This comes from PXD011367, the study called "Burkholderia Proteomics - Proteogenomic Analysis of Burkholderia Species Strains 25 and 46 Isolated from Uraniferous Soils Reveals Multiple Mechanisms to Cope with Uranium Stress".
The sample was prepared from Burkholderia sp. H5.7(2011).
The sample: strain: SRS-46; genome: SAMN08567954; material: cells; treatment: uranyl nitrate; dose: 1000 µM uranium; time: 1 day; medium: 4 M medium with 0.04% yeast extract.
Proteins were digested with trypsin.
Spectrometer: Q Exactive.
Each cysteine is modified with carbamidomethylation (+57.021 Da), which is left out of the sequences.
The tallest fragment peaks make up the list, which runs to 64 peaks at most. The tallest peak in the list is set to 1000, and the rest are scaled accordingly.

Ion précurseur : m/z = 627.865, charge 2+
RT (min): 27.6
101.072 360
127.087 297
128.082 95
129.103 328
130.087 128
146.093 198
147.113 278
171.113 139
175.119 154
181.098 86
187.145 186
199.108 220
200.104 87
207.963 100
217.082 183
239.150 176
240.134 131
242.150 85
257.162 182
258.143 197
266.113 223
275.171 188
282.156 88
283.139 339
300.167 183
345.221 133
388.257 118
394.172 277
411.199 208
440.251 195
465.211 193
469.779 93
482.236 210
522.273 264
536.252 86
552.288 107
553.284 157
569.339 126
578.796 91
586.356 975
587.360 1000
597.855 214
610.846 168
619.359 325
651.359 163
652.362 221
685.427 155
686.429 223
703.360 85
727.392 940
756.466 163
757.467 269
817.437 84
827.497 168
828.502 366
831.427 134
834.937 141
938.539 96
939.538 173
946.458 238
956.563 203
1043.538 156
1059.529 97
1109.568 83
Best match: QK[Carbamyl]QAAVPTLQK
Est. probability: 90%
Chemical formula: C54H95N17O17 | Monoisotopic mass: 1253.7092 Da | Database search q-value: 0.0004 | Residues the ladder does not order: Q1-K2, P7-T8
Assignments: {"y1 +K": 147.113, "y2 +Q": 275.171, "y3 +L": 388.257, "y5 +PT": 586.356, "y6 +V": 685.427, "y7 +A": 756.466, "y8 +A": 827.497, "b2 +QK[Carbamyl]": 300.167, "y1-H2O": 129.103, "y1-NH3": 130.087, "y2-H2O": 257.162, "y2-NH3": 258.143, "y5-NH3": 569.339, "y9-NH3": 938.539, "b2-H2O": 282.156, "b2-NH3": 283.139, "b3-NH3": 411.199, "b4-NH3": 482.236, "b5-H2O": 552.288, "b6-H2O": 651.359, "a1": 101.072, "p-NH3^2": 619.359, "int. AAV": 242.150, "int. PTLQ": 440.251}